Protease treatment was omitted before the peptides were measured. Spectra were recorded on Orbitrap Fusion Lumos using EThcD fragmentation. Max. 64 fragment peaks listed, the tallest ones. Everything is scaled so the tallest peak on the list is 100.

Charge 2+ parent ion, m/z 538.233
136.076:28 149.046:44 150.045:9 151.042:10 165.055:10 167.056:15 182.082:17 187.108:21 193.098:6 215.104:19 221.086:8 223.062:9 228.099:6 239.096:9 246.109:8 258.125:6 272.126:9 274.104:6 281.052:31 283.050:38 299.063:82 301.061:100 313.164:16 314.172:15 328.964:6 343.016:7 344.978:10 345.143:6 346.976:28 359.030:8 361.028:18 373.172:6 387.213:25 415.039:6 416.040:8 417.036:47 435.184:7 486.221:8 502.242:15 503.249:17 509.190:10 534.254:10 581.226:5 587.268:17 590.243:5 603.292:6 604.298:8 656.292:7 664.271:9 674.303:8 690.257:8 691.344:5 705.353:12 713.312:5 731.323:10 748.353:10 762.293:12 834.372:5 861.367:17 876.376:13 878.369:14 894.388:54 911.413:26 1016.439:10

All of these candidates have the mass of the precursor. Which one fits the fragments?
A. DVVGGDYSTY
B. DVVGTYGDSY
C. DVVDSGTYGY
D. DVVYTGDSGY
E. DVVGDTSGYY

E, DVVGDTSGYY.

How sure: 0.99
Fragment assignments:
m/z 136.076: Y immonium
m/z 182.082: y1+
m/z 187.108: a2+
m/z 215.104: b2+
m/z 228.099: internal TSG-H2O
m/z 246.109: internal TSG
m/z 272.126: internal VGD
m/z 274.104: internal GDT
m/z 314.172: b3+
m/z 345.143: y2+
m/z 373.172: internal VGDT
m/z 387.213: c4-H+
m/z 486.221: b5+
m/z 502.242: c5-H+
m/z 503.249: c5+
m/z 587.268: b6+
m/z 590.243: y5+
m/z 603.292: c6-H+
m/z 604.298: c6+
m/z 656.292: b7-H2O+
m/z 674.303: b7+
m/z 713.312: b8-H2O+
m/z 731.323: b8+
m/z 748.353: c8+
m/z 762.293: y7+
m/z 861.367: y8+
m/z 876.376: b9-H2O+
m/z 894.388: b9+
m/z 911.413: c9+